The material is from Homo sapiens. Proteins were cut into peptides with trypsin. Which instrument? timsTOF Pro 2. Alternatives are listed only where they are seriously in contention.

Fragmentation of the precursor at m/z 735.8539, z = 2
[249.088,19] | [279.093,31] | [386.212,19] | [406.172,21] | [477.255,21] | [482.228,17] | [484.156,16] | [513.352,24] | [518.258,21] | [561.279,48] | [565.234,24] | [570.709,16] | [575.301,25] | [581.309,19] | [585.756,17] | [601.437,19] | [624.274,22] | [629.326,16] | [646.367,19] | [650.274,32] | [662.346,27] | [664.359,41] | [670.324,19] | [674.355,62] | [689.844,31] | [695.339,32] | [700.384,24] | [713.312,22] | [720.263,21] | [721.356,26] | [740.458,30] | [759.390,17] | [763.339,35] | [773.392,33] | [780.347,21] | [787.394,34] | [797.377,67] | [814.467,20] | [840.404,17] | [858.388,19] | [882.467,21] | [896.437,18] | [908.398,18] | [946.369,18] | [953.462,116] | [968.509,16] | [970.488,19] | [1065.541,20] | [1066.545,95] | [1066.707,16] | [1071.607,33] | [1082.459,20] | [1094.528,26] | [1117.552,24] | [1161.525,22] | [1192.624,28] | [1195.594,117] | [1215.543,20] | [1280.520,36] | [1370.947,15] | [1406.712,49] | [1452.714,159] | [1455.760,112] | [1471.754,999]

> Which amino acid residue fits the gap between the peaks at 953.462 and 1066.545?
Here the gap is 113.083, a match for leucine or isoleucine (L/I) with its residue mass of 113.084.

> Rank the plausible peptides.
M[+15.9949]KELGVSTNANYK [0.90]

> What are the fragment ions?
ion	m/z
b4	518.258
y12++	662.346
b6	674.355
y7-NH3	780.347
y7	797.377
y8	896.437
y9	953.462
y10	1066.545
y11	1195.594

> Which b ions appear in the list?
b4 and b6.